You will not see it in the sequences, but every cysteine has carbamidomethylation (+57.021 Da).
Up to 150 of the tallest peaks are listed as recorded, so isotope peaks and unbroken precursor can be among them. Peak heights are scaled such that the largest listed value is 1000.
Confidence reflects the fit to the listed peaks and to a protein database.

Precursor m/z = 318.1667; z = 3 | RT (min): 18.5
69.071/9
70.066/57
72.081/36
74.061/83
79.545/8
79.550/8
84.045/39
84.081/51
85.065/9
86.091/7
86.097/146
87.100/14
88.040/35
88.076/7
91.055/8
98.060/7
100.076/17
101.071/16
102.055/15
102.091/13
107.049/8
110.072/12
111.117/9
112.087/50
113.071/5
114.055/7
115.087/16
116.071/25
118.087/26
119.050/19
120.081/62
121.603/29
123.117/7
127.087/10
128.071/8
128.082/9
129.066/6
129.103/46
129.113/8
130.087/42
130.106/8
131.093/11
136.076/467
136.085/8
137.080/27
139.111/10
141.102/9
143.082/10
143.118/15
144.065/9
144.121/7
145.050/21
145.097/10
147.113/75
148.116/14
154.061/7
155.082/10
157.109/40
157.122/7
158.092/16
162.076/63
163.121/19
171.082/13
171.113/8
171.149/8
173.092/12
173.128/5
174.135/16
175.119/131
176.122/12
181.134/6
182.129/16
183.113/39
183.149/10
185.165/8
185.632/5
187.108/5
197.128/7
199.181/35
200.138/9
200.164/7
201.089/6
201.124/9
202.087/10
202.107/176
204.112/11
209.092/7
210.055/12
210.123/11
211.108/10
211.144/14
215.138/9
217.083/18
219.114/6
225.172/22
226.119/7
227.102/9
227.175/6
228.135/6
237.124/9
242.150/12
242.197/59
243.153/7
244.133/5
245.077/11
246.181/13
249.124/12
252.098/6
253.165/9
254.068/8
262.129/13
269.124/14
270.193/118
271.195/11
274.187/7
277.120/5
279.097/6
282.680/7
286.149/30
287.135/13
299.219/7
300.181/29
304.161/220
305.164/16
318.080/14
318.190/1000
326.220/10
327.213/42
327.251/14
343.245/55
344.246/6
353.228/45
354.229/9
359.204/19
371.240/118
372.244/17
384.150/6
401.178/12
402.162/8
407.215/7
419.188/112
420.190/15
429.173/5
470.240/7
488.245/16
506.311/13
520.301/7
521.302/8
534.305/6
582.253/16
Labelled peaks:
175.119  y1
304.161  y2
419.188  y3
582.253  y4
270.193  b2
371.240  b3
534.305  b4
157.109  y1-H2O
158.092  y1-NH3
79.550  y1-NH3++
286.149  y2-H2O
287.135  y2-NH3
401.178  y3-H2O
402.162  y3-NH3
253.165  b2-NH3
127.087  b2-NH3++
353.228  b3-H2O
129.113  a1
242.197  a2
343.245  a3
506.311  a4
197.128  internal LT-H2O
215.138  internal LT
217.083  internal DE-CO
245.077  internal DE
279.097  internal YD
74.061  imm(T)
84.045  imm(E-H2O)
86.097  imm(L/I)
88.040  imm(D)
102.055  imm(E)
112.087  imm(R-NH3)
136.076  imm(Y)
87.100  imm(L/I) isotope
137.080  imm(Y) isotope
176.122  y1 isotope
271.195  b2 isotope
305.164  y2 isotope
344.246  a3 isotope
354.229  b3-H2O isotope
372.244  b3 isotope
420.190  y3 isotope
Putative peptide: RLTYDER - near certain, 99%
Modified residues: none | Elemental formula: C40H65N13O14 | Precursor error: +0.9 ppm | Explained intensity: 43% | Backbone bonds with an ion: 5 of 6 | Protein's organism: Caenorhabditis elegans

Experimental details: The study covers Caenorhabditis elegans and Homo sapiens. For digestion, trypsin was used. The peptide ions were fragmented by HCD; the mass spectrometer was Q Exactive HF.